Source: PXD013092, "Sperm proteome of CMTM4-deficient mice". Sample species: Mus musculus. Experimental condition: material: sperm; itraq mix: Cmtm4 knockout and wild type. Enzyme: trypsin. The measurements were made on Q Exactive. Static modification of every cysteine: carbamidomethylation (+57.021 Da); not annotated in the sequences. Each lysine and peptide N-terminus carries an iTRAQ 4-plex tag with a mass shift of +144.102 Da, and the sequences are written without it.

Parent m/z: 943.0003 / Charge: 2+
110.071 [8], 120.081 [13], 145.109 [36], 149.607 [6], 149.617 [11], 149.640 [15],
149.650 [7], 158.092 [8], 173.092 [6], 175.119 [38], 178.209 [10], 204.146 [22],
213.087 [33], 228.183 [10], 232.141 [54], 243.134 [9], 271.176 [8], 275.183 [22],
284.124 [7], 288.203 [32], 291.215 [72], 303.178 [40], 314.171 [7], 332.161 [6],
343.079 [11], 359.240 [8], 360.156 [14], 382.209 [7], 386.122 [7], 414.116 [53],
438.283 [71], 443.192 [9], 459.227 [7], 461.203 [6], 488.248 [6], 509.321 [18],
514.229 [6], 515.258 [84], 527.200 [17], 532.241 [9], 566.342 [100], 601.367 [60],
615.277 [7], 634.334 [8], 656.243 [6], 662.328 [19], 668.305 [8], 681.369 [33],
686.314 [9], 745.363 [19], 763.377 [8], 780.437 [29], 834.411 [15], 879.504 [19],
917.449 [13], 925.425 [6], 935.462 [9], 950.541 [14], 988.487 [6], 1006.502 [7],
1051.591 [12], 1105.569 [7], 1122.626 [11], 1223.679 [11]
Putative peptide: SAPDFTATAVVDGAFK
Est. probability: 99%
Mods: only the fixed ones
Chemical formula: C80[13C]6H133N19[15N]2O26
Theoretical neutral mass: 1883.9873 Da
Precursor mass error: -0.6 ppm
Share of listed intensity explained: 68%
Taxon: Mus musculus
Order not fixed by the main ion series: P3-D4
Identified fragments:
ion	m/z
y4	566.342
b4	515.258
y1	291.215
y2	438.283
b1	232.141
b2	303.178
tag ion	145.109
PD internal	213.087
y5	681.369
y6	780.437
a1	204.146
a2	275.183
b6-H2O	745.363
y7	879.504
b5	662.328
y3	509.321
b7	834.411
PDF internal	360.156
y8	950.541
F immonium	120.081
b8-H2O	917.449
y9	1051.591
y10	1122.626
y11	1223.679
b8	935.462
PDFTA internal	532.241
b6	763.377
a5	634.334
APD internal	284.124
b10	1105.569
b9	1006.502
VVD internal	314.171
PDFT internal	461.203
b9-H2O	988.487
TA internal	173.092